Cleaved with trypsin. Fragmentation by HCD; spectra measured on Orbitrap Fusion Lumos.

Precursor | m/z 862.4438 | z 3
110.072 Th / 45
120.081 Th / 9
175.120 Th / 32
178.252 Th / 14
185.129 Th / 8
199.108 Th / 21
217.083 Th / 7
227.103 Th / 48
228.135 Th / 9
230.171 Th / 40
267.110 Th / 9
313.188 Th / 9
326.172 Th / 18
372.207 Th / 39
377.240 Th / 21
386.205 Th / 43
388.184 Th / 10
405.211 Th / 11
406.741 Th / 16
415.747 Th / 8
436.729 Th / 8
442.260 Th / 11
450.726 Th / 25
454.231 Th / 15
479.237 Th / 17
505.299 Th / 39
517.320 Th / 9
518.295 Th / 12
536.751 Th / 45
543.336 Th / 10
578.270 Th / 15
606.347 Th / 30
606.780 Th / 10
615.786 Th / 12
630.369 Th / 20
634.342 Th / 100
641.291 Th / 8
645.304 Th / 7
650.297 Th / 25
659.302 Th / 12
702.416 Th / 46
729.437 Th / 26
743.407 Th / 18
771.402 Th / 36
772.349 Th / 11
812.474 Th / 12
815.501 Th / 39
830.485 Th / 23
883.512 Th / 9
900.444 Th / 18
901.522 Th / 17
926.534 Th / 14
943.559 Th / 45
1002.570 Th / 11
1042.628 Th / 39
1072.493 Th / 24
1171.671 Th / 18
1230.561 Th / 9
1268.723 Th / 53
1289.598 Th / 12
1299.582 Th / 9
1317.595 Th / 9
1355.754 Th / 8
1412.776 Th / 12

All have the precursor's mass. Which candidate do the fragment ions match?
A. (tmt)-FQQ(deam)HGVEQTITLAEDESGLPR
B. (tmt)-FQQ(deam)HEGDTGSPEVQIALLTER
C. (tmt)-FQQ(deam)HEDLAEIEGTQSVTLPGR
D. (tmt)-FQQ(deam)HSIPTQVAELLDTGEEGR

Choose B, (tmt)-FQQ(deam)HEGDTGSPEVQIALLTER. Count the b and y ions that match: 6 for A, 26 for B, 9 for C and 6 for D.

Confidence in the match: very high, 98%
Annotation: 110.072 (H immonium), 120.081 (F immonium), 175.120 (y1), 185.129 (internal IA), 199.108 (internal PE-CO), 217.083 (internal DT), 227.103 (internal PE), 228.135 (internal VQ), 230.171 (cleaved tag), 267.110 (internal Q(deam)H), 313.188 (internal QIA), 326.172 (internal PEV), 377.240 (b1), 386.205 (b4++), 388.184 (y3-NH3), 405.211 (y3), 450.726 (b5++), 454.231 (internal PEVQ), 479.237 (b6++), 505.299 (b2), 518.295 (y4), 536.751 (b7++), 578.270 (b8-H2O++), 606.347 (a3), 606.780 (b9-H2O++), 615.786 (b9++), 634.342 (b3), 650.297 (b10-H2O++), 659.302 (b10++), 702.416 (y6), 743.407 (a4), 771.402 (b4), 772.349 (b12++), 815.501 (y7), 900.444 (b5), 926.534 (y8-NH3), 943.559 (y8), 1042.628 (y9), 1072.493 (b7), 1171.671 (y10), 1230.561 (b9), 1268.723 (y11), 1289.598 (a10), 1299.582 (b10-H2O), 1317.595 (b10), 1355.754 (y12), 1412.776 (y13)